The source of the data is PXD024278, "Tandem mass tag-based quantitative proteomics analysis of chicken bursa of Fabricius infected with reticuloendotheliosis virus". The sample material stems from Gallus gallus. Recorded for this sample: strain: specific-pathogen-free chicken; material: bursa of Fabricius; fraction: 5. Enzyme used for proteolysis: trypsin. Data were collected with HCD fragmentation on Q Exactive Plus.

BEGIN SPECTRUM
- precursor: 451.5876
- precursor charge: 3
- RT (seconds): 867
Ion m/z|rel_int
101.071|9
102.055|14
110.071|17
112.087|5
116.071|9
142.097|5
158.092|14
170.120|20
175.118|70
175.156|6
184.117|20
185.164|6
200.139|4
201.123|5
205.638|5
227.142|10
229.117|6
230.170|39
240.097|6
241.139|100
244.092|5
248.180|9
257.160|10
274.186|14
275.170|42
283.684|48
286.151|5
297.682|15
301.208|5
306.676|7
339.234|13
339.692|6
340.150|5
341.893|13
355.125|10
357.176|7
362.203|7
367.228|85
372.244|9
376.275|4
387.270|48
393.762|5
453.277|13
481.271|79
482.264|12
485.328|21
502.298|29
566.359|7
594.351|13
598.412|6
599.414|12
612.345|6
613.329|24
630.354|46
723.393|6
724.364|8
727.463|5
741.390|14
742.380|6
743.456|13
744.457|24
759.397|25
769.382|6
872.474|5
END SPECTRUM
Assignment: [TMT6plex]-HNLEQDLVR [0.99]
Calculated monoisotopic mass: 1351.7411 Da; Precursor error: -0.1 ppm; Matched intensity: 69%; Backbone bonds with an ion: 8 of 8; Source protein: non-specific serine/threonine protein kinase (TAOK1, E1BYH2); Protein positions: 627-635; Observed mass: 1351.741 Da; Residues whose order the peaks leave open: none
Peaks accounted for:
y1	175.118
y2	274.186
y3	387.270
y4	502.298
y5	630.354
y6	759.397
y7	872.474
b1	367.228
b1(2+)	184.117
b2	481.271
b2(2+)	241.139
b3	594.351
b3(2+)	297.682
b4	723.393
b4(2+)	362.203
y1-NH3	158.092
y2-NH3	257.160
y5-H2O	612.345
y5-NH3	613.329
y5-H2O(2+)	306.676
y6-H2O	741.390
a1	339.234
a2	453.277
a3	566.359
internal DL-CO	201.123
internal DL	229.117
internal QD	244.092
internal NLE	357.176
immonium Q	101.071
immonium E	102.055
immonium H	110.071
immonium R-NH3	112.087
whole tag	230.170